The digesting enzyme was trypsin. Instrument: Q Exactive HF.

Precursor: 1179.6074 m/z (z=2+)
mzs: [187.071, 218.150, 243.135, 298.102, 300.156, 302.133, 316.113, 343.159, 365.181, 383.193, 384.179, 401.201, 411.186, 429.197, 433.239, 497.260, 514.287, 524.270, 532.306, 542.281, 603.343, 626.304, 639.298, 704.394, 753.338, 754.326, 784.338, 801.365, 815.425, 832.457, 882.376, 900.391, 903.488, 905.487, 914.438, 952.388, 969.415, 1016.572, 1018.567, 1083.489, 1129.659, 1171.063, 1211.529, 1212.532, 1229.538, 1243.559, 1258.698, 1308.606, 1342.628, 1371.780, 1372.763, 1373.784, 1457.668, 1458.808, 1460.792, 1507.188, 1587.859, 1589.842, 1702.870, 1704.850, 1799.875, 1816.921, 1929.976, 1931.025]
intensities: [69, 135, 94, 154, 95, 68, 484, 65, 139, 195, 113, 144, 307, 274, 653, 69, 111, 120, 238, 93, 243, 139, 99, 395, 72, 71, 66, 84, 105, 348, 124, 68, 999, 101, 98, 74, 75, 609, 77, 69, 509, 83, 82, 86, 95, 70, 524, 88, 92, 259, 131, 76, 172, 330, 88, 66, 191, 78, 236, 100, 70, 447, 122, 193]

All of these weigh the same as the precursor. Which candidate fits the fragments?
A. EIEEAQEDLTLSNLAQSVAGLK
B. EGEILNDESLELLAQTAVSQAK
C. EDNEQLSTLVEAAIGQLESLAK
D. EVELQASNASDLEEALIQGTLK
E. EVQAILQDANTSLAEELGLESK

The answer is B.

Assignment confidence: very high, 99%
Annotated peaks: 187.071 b2, 218.150 y2, 243.135 internal EI, 298.102 b3-H2O, 300.156 internal GEI, 316.113 b3, 343.159 internal LND, 401.201 a4, 411.186 b4-H2O, 429.197 b4, 433.239 y4, 514.287 a5, 524.270 b5-H2O, 532.306 y5, 542.281 b5, 603.343 y6, 639.298 b6-NH3, 704.394 y7, 753.338 b7-H2O, 754.326 b7-NH3, 815.425 y8-NH3, 832.457 y8, 882.376 b8-H2O, 900.391 b8, 903.488 y9, 969.415 b9-H2O, 1016.572 y10, 1083.489 b10-NH3, 1129.659 y11, 1211.529 b11-H2O, 1212.532 b11-NH3, 1229.538 b11, 1258.698 y12, 1342.628 b12, 1371.780 y13, 1458.808 y14, 1587.859 y15, 1702.870 y16, 1799.875 y17-NH3, 1816.921 y17